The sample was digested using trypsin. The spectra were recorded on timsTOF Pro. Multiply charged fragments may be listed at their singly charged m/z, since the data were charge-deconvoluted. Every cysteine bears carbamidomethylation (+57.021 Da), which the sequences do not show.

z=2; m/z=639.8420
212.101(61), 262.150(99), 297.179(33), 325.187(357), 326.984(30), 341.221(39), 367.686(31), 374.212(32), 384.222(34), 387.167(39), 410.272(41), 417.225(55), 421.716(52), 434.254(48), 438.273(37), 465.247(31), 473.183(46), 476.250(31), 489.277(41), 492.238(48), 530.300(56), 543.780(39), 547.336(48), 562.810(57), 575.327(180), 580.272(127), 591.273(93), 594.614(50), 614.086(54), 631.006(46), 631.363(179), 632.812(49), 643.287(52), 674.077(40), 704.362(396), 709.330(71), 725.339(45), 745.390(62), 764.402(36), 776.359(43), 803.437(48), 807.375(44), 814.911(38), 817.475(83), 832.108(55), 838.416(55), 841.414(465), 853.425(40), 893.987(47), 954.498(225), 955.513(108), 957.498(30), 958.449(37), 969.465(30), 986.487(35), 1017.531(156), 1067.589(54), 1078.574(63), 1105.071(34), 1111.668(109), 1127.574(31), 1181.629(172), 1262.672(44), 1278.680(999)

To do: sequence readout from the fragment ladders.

From precursor m/z 639.8420 and charge 2+, the neutral mass comes to 1277.669 Da.

y series, C-terminal residue first, counted from water plus a proton (19.018):
y2 262.150: +243.132 = tentatively D + K, or R + S, order unknown
y4 476.250: +214.100 = tentatively D + V, order unknown
y5 591.273: +115.023 = D
y6 704.362: +113.089 = L/I
y7 841.414: +137.052 = H
y8 954.498: +113.084 = L/I
y9 1067.589: +113.091 = L/I
y10 1181.629: +114.040 = N
Beyond the last y ion, up to the whole peptide (MH+): 97.05 = P

We read the b series from the N-terminus, starting from a proton (1.007):
b2 212.101: +211.094 = tentatively N + P, order unknown
b3 325.187: +113.086 = L/I
b4 438.273: +113.086 = L/I
b5 575.327: +137.054 = H
b7 803.437: +228.110 = tentatively D + L/I, or E + V, or M + P, order unknown
b9 1017.531: +214.094 = tentatively D + V, order unknown
Last b ion to MH+ minus water: 243.14 = tentatively D + K, or R + S, order unknown

Sequence with mass gaps: PNLLHLD[214.094][243.132]. Mass does not tell L from I, so L stands for either.

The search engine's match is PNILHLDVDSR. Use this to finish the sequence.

214.094 = VD (calculated 214.095)
243.132 = SR (calculated 243.133)
The peptide's calculated mass is 1277.673 Da.

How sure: 99%
Explained peaks:
1278.680  p
841.414  y7
704.362  y6
325.187  b3
954.498  y8
575.327  b5
1181.629  y10
1017.531  b9
262.150  y2
591.273  y5
212.101  b2
1067.589  y9
803.437  b7
547.336  a5
543.780  b10-H2O++
438.273  b4
465.247  int(HLDV)
476.250  y4